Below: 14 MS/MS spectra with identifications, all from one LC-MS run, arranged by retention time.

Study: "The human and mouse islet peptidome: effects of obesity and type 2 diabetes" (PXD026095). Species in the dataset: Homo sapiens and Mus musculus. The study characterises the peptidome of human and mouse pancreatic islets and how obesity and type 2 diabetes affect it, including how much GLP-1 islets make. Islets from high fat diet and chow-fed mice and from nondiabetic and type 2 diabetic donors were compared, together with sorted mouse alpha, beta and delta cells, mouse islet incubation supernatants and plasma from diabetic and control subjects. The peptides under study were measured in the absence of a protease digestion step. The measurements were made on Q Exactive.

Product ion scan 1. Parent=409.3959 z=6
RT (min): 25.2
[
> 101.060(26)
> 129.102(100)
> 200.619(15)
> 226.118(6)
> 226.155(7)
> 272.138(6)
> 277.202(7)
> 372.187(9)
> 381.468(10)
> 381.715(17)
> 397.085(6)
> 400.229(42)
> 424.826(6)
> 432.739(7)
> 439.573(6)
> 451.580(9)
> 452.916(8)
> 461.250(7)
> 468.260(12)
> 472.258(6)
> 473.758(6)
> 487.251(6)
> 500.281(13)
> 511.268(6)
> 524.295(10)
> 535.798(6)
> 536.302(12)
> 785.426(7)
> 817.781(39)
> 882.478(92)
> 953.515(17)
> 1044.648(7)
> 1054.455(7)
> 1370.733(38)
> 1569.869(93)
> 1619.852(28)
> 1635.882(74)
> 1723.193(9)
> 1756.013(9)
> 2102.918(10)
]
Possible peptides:
1. PKRKAEGDAKGDKAKVKDEPQR, 0.90
Share of listed intensity explained: 50%
Cleavages seen: 7 of 21
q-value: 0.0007
Order taken from the database: P1-K2, R3-D8, G11-K13, K15-E19, P20-R22
Interpreted peaks:
| m/z | ion |
|---|---|
| 200.619 | y3++ |
| 226.118 | PQ internal |
| 226.155 | b2 |
| 372.187 | GDAK internal |
| 400.229 | y3 |
| 432.739 | b8-H2O++ |
| 461.250 | b13+++ |
| 468.260 | b9-H2O++ |
| 500.281 | y8++ |
| 535.798 | y9++ |
| 817.781 | prec+++ |
| 882.478 | b8 |
| 953.515 | b9 |
| 1370.733 | y12 |
| 1569.869 | y14 |

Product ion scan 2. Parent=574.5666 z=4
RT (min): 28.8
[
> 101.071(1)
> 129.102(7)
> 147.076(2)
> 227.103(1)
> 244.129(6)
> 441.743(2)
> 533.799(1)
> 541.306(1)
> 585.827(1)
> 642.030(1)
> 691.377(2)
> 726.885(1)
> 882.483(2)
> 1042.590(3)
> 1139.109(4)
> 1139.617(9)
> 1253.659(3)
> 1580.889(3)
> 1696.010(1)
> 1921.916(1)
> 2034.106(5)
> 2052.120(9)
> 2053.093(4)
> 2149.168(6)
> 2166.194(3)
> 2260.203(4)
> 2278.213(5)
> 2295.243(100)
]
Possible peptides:
1. PKRKAEGDAKGDKAKVKDEPQ, 0.90
Share of listed intensity explained: 82%
Cleavages seen: 7 of 20
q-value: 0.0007
Order taken from the database: P1-D8, A9-K10, G11-D12, A14-K15, V16-E19
Interpreted peaks:
| m/z | ion |
|---|---|
| 101.071 | Imm-Q |
| 147.076 | y1 |
| 227.103 | y2-NH3 |
| 244.129 | y2 |
| 441.743 | b8++ |
| 541.306 | b10++ |
| 691.377 | b13++ |
| 882.483 | b8 |
| 1042.590 | y9 |
| 1139.617 | y10-H2O |
| 1253.659 | b12 |
| 1580.889 | b15 |
| 2034.106 | b19-H2O |
| 2052.120 | b19 |
| 2149.168 | b20 |
| 2295.243 | prec |

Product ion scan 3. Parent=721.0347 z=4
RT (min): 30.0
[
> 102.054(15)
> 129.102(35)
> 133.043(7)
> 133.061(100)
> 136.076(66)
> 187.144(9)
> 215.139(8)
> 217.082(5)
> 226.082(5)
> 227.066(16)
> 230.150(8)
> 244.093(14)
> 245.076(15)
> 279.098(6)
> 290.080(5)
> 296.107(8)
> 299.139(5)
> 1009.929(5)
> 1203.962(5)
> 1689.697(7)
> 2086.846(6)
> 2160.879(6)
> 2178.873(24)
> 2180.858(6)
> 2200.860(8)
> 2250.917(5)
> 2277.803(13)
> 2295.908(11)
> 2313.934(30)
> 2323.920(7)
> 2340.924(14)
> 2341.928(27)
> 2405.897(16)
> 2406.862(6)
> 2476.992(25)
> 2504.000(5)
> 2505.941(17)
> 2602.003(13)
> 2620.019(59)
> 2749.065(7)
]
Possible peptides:
1. LTKTEC[Carbamidomethyl]EAC[Carbamidomethyl]NC[Carbamidomethyl]HGKAEEC[Carbamidomethyl]YYDEN, 0.90
Share of listed intensity explained: 65%
Cleavages seen: 6 of 22
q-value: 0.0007
Order taken from the database: L1-T2, K3-E17, Y20-D21
Interpreted peaks:
| m/z | ion |
|---|---|
| 102.054 | Imm-E |
| 133.043 | Imm-C(cam) |
| 133.061 | y1 |
| 136.076 | Imm-Y |
| 187.144 | a2 |
| 215.139 | b2 |
| 230.150 | TK internal |
| 244.093 | y2-H2O |
| 245.076 | y2-NH3 |
| 279.098 | YD internal |
| 290.080 | EC[Carbamidomethyl] internal |
| 1009.929 | b17++ |
| 2178.873 | b18 |
| 2313.934 | a19 |
| 2323.920 | b19-H2O |
| 2341.928 | b19 |
| 2602.003 | b21-H2O |
| 2620.019 | b21 |
| 2749.065 | b22 |

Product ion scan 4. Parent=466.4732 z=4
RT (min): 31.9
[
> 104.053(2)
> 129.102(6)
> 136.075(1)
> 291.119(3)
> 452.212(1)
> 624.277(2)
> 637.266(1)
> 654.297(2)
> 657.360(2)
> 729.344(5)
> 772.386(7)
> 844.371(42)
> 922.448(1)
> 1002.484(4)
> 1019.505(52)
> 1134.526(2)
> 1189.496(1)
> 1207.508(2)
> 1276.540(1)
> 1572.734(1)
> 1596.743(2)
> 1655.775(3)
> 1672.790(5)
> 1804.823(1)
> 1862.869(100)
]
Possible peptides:
1. [Acetyl]-MQRRDDPAARMSRSSG, 0.90
Share of listed intensity explained: 90%
Cleavages seen: 4 of 15
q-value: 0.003
Order taken from the database: M1-D5, A8-R10, M11-G16
Interpreted peaks:
| m/z | ion |
|---|---|
| 104.053 | Imm-M |
| 624.277 | y6 |
| 729.344 | b5 |
| 772.386 | y14-H2O++ |
| 844.371 | b6 |
| 922.448 | y9 |
| 1002.484 | y10-NH3 |
| 1019.505 | y10 |
| 1134.526 | y11 |
| 1596.743 | b13-NH3 |
| 1672.790 | y15-NH3 |
| 1862.869 | prec |

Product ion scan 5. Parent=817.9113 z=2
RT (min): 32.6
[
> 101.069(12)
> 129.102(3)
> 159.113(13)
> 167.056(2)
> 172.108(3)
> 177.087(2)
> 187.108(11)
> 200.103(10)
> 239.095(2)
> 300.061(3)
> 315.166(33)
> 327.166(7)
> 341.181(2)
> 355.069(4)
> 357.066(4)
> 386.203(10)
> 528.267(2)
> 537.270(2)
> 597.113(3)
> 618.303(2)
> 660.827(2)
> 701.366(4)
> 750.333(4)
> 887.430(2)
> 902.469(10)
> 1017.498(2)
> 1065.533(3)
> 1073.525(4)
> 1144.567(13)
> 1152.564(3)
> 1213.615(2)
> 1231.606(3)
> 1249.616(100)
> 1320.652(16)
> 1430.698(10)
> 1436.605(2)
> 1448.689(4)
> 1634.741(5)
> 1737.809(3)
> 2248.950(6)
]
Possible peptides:
1. SVQAPSYGARPVSSAAS, 0.99
Share of listed intensity explained: 76%
Cleavages seen: 9 of 16
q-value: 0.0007
Order taken from the database: S1-V2, G8-R10, P11-V12, S13-A15, A16-S17
Interpreted peaks:
| m/z | ion |
|---|---|
| 101.069 | Imm-Q |
| 159.113 | a2 |
| 172.108 | QA-CO internal |
| 177.087 | y2 |
| 187.108 | b2 |
| 200.103 | QA internal |
| 315.166 | b3 |
| 386.203 | b4 |
| 618.303 | y7 |
| 660.827 | y14++ |
| 902.469 | y10 |
| 1017.498 | b10 |
| 1065.533 | y11 |
| 1152.564 | y12 |
| 1213.615 | b12 |
| 1231.606 | y13-H2O |
| 1249.616 | y13 |
| 1320.652 | y14 |
| 1430.698 | y15-H2O |

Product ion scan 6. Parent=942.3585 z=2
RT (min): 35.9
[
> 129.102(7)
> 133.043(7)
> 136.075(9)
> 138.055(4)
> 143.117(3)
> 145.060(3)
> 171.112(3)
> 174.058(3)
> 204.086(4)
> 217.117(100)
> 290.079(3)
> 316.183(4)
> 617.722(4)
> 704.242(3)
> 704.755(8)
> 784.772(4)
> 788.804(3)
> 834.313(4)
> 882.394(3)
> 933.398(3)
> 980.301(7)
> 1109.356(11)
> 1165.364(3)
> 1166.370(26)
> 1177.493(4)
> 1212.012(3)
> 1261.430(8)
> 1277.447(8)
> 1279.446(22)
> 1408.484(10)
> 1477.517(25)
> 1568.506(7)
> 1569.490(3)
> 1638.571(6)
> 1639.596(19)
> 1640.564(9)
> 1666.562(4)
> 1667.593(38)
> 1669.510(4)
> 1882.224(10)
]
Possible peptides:
1. RC[Carbamidomethyl]GGC[Carbamidomethyl]C[Carbamidomethyl]NDEGLEC[Carbamidomethyl]VPT, 0.90
Share of listed intensity explained: 69%
Cleavages seen: 7 of 15
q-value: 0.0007
Order taken from the database: R1-D8, P15-T16
Interpreted peaks:
| m/z | ion |
|---|---|
| 133.043 | Imm-C(cam) |
| 143.117 | GL-CO internal |
| 171.112 | GL internal |
| 217.117 | y2 |
| 290.079 | EC[Carbamidomethyl] internal |
| 316.183 | y3 |
| 704.755 | b12++ |
| 784.772 | b13++ |
| 834.313 | b14++ |
| 980.301 | b8 |
| 1109.356 | b9 |
| 1166.370 | b10 |
| 1261.430 | b11-H2O |
| 1279.446 | b11 |
| 1408.484 | b12 |
| 1568.506 | b13 |
| 1639.596 | a14 |
| 1667.593 | b14 |

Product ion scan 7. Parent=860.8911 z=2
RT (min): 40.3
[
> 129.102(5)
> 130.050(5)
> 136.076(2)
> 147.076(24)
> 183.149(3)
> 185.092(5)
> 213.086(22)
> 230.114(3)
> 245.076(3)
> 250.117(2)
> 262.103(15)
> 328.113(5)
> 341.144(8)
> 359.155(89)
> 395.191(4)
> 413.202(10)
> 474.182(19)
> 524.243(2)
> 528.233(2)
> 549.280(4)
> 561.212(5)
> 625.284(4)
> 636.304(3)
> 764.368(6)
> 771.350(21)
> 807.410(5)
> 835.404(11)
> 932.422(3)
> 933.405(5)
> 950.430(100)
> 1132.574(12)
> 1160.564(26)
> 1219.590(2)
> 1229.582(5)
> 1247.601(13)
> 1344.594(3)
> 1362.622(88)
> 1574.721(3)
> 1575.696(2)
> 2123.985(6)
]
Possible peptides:
1. RSFSASQADPLSDPDQ, 0.99
Share of listed intensity explained: 93%
Cleavages seen: 11 of 15
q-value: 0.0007
Order taken from the database: R1-A5
Interpreted peaks:
| m/z | ion |
|---|---|
| 130.050 | y1-NH3 |
| 147.076 | y1 |
| 185.092 | DP-CO internal |
| 213.086 | DP internal |
| 245.076 | y2-NH3 |
| 262.103 | y2 |
| 328.113 | DPD internal |
| 341.144 | y3-H2O |
| 359.155 | y3 |
| 413.202 | DPLS internal |
| 474.182 | y4 |
| 524.243 | b10++ |
| 549.280 | b5 |
| 561.212 | y5 |
| 625.284 | PLSDPD internal |
| 636.304 | b6 |
| 764.368 | b7 |
| 771.350 | y7 |
| 807.410 | a8 |
| 835.404 | b8 |
| 932.422 | b9-H2O |
| 933.405 | b9-NH3 |
| 950.430 | b9 |
| 1132.574 | a11 |
| 1160.564 | b11 |
| 1229.582 | b12-H2O |
| 1247.601 | b12 |
| 1362.622 | b13 |

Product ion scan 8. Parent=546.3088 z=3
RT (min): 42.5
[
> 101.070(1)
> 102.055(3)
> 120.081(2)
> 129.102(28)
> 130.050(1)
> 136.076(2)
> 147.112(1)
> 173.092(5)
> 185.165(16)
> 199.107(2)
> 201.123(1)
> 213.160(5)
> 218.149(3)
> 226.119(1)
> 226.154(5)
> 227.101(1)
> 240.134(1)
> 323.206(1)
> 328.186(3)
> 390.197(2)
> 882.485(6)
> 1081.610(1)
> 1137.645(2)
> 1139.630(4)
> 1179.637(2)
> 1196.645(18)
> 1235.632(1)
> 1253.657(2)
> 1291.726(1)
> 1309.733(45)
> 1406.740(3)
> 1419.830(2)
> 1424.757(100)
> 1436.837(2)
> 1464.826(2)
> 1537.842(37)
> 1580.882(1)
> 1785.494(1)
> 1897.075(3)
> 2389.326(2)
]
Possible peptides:
1. VLDLGPITRRGAQSPG, 0.90
Share of listed intensity explained: 75%
Cleavages seen: 6 of 15
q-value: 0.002
Order taken from the database: P6-S14, P15-G16
Interpreted peaks:
| m/z | ion |
|---|---|
| 101.070 | Imm-Q |
| 173.092 | y2 |
| 185.165 | a2 |
| 213.160 | b2 |
| 328.186 | b3 |
| 1139.630 | y11 |
| 1196.645 | y12 |
| 1291.726 | y13-H2O |
| 1309.733 | y13 |
| 1406.740 | y14-H2O |
| 1424.757 | y14 |
| 1436.837 | a14 |
| 1464.826 | b14 |
| 1537.842 | y15 |

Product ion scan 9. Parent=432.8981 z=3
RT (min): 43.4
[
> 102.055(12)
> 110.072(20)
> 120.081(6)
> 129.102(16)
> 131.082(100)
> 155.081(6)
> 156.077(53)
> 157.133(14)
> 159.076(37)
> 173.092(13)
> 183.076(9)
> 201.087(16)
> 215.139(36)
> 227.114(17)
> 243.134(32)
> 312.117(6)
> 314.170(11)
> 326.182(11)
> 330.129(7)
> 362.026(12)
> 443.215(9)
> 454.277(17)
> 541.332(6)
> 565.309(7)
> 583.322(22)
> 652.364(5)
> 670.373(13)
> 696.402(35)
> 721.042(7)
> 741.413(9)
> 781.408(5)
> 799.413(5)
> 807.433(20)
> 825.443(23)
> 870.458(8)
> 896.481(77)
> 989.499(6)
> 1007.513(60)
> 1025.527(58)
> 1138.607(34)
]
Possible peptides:
1. SAIEAELEKVAH, 0.99
Share of listed intensity explained: 86%
Cleavages seen: 10 of 11
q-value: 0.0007
Order taken from the database: S1-A2
Interpreted peaks:
| m/z | ion |
|---|---|
| 102.055 | Imm-E |
| 110.072 | Imm-H |
| 131.082 | a2 |
| 156.077 | y1 |
| 159.076 | b2 |
| 173.092 | EA-CO internal |
| 183.076 | EA-H2O internal |
| 201.087 | EA internal |
| 215.139 | IE-CO internal |
| 227.114 | y2 |
| 243.134 | IE internal |
| 312.117 | EAE-H2O internal |
| 314.170 | AIE internal |
| 326.182 | y3 |
| 330.129 | EAE internal |
| 443.215 | IEAE internal |
| 454.277 | y4 |
| 565.309 | y5-H2O |
| 583.322 | y5 |
| 696.402 | y6 |
| 807.433 | y7-H2O |
| 825.443 | y7 |
| 896.481 | y8 |
| 1007.513 | y9-H2O |
| 1025.527 | y9 |
| 1138.607 | y10 |

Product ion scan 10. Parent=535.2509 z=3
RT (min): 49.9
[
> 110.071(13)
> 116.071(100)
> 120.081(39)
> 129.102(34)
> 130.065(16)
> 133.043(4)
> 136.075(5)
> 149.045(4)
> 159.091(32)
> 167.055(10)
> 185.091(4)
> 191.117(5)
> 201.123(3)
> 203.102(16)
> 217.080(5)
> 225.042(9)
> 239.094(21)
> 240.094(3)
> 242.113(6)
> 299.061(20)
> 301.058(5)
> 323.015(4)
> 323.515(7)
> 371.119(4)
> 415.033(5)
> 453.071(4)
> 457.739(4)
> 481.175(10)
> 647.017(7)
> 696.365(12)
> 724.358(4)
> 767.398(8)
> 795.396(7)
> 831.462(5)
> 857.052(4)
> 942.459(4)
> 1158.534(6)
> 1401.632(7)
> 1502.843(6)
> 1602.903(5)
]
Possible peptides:
1. HKEDTLAFSEWGSP, 0.90
Share of listed intensity explained: 56%
Cleavages seen: 6 of 13
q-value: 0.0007
Order taken from the database: H1-L6, S9-E10, W11-G12
Interpreted peaks:
| m/z | ion |
|---|---|
| 110.071 | Imm-H |
| 116.071 | y1 |
| 120.081 | Imm-F |
| 159.091 | Imm-W |
| 185.091 | y2-H2O |
| 203.102 | y2 |
| 217.080 | DT internal |
| 242.113 | y3-H2O |
| 696.365 | a6 |
| 724.358 | b6 |
| 767.398 | a7 |
| 795.396 | b7 |
| 942.459 | b8 |
| 1158.534 | b10 |
| 1401.632 | b12 |

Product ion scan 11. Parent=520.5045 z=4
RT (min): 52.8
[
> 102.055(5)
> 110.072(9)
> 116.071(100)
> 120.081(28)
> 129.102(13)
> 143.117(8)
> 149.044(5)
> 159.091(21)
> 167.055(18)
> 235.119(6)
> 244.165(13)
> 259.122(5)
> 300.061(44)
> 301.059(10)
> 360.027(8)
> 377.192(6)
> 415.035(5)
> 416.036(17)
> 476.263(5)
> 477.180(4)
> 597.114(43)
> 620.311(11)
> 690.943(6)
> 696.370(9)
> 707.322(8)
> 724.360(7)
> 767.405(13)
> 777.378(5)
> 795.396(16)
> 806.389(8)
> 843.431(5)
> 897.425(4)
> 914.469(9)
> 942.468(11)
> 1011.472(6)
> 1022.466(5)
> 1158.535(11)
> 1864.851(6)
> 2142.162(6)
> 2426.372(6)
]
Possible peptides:
1. HKEDTLAFSEWGSPHAAVP, 0.90
Share of listed intensity explained: 53%
Cleavages seen: 7 of 18
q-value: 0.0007
Order taken from the database: H1-L6, S9-E10, W11-A16
Interpreted peaks:
| m/z | ion |
|---|---|
| 102.055 | Imm-E |
| 110.072 | Imm-H |
| 116.071 | y1 |
| 120.081 | Imm-F |
| 159.091 | Imm-W |
| 235.119 | PH internal |
| 377.192 | b3-H2O |
| 476.263 | PHAAV internal |
| 696.370 | a6 |
| 724.360 | b6 |
| 767.405 | a7 |
| 777.378 | b7-H2O |
| 795.396 | b7 |
| 897.425 | b16++ |
| 914.469 | a8 |
| 942.468 | b8 |
| 1011.472 | b9-H2O |
| 1158.535 | b10 |
| 1864.851 | b17 |

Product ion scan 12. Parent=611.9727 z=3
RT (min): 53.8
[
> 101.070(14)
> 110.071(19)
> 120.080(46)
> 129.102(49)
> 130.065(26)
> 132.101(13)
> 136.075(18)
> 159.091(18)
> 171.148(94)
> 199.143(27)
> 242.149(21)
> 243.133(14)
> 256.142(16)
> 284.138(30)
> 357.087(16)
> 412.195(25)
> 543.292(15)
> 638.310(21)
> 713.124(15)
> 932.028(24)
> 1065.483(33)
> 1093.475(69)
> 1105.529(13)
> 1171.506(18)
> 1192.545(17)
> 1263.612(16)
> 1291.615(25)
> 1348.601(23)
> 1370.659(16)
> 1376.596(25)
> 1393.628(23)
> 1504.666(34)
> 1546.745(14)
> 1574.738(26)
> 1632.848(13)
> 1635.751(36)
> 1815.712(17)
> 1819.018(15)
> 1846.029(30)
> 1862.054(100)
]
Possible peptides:
1. VVGGEDARPHSWPWQI, 0.90
Share of listed intensity explained: 41%
Cleavages seen: 5 of 15
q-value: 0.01
Order taken from the database: G3-S11, P13-W14
Interpreted peaks:
| m/z | ion |
|---|---|
| 101.070 | Imm-Q |
| 110.071 | Imm-H |
| 132.101 | y1 |
| 159.091 | Imm-W |
| 171.148 | a2 |
| 199.143 | b2 |
| 242.149 | y2-H2O |
| 243.133 | y2-NH3 |
| 412.195 | PWQ internal |
| 543.292 | y4 |
| 1105.529 | b11 |
| 1263.612 | a12 |
| 1291.615 | b12 |
| 1370.659 | b13-H2O |
| 1504.666 | y12-NH3 |
| 1546.745 | a14 |
| 1574.738 | b14 |
| 1635.751 | y14 |

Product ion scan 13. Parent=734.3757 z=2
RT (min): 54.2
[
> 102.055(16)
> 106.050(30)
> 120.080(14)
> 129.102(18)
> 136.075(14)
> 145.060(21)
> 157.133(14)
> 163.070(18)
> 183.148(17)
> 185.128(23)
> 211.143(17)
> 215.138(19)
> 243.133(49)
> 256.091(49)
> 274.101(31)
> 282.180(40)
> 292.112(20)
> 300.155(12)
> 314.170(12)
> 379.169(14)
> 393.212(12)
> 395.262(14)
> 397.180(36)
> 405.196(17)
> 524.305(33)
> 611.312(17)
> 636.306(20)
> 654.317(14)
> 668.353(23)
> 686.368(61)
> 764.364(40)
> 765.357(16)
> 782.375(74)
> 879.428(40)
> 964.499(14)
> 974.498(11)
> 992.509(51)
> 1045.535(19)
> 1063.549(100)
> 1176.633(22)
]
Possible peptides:
1. GGGPGAGSLQPLALEGS, 0.99
Share of listed intensity explained: 86%
Cleavages seen: 9 of 16
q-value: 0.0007
Order taken from the database: G1-A6, G7-L9
Interpreted peaks:
| m/z | ion |
|---|---|
| 102.055 | Imm-E |
| 106.050 | y1 |
| 145.060 | y2-H2O |
| 157.133 | LA-CO internal |
| 163.070 | y2 |
| 183.148 | PL-CO internal |
| 185.128 | LA internal |
| 211.143 | PL internal |
| 215.138 | LE-CO internal |
| 243.133 | LE internal |
| 274.101 | y3-H2O |
| 282.180 | PLA internal |
| 292.112 | y3 |
| 300.155 | LEG internal |
| 314.170 | ALE internal |
| 379.169 | b6-H2O |
| 395.262 | PLAL internal |
| 397.180 | b6 |
| 405.196 | y4 |
| 524.305 | PLALE internal |
| 636.306 | b9-H2O |
| 654.317 | b9 |
| 668.353 | y7-H2O |
| 686.368 | y7 |
| 764.364 | b10-H2O |
| 782.375 | b10 |
| 879.428 | b11 |
| 974.498 | b12-H2O |
| 992.509 | b12 |
| 1045.535 | b13-H2O |
| 1063.549 | b13 |
| 1176.633 | b14 |

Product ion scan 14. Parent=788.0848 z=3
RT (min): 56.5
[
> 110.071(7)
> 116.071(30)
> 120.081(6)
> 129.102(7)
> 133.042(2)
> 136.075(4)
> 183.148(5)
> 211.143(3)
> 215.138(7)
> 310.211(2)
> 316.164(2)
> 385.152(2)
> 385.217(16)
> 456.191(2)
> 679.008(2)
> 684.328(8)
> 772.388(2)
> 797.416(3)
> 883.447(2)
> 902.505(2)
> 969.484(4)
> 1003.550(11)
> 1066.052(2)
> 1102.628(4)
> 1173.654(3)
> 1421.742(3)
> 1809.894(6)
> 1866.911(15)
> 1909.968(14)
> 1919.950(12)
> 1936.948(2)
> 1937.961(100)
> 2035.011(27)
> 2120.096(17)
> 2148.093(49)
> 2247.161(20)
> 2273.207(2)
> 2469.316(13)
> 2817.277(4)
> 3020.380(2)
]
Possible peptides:
1. RLDPSDAKFVDVIHTDGAPIVP, 0.90
Share of listed intensity explained: 83%
Cleavages seen: 9 of 21
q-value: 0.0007
Order taken from the database: R1-D3, P4-D6, A7-H14, T15-D16
Interpreted peaks:
| m/z | ion |
|---|---|
| 110.071 | Imm-H |
| 116.071 | y1 |
| 120.081 | Imm-F |
| 183.148 | PI-CO internal |
| 211.143 | PI internal |
| 215.138 | y2 |
| 310.211 | y3-H2O |
| 385.217 | b3 |
| 684.328 | b6 |
| 797.416 | b14++ |
| 969.484 | b18++ |
| 1809.894 | b16 |
| 1866.911 | b17 |
| 1909.968 | a18 |
| 1919.950 | b18-H2O |
| 1937.961 | b18 |
| 2035.011 | b19 |
| 2120.096 | a20 |
| 2148.093 | b20 |
| 2247.161 | b21 |